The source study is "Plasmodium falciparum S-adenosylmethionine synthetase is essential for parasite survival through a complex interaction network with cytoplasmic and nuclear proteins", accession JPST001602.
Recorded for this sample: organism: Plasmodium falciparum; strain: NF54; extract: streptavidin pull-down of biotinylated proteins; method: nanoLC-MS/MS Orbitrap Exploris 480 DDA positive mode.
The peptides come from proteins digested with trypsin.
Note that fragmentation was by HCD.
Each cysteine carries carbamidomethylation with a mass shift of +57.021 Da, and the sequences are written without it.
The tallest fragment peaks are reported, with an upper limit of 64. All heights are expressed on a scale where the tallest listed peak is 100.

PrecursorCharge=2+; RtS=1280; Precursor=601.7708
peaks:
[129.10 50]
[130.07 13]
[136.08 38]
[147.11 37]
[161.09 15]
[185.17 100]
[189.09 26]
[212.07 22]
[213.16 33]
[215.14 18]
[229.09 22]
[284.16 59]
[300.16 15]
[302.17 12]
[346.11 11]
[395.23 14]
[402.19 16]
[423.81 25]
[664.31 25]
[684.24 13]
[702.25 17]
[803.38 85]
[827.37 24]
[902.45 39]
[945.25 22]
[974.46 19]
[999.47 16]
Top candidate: NNFYSDDSIK - good, 90%
PTMs: none
Monoisotopic mass: 1201.5251 Da
Bonds covered: 4 of 9
Precursor neutral mass: 1201.527 Da
Matched peaks: 129.10 y1-H2O, 136.08 Y immonium, 147.11 y1, 212.07 b2-NH3, 229.09 b2, 664.31 y6, 827.37 y7, 974.46 y8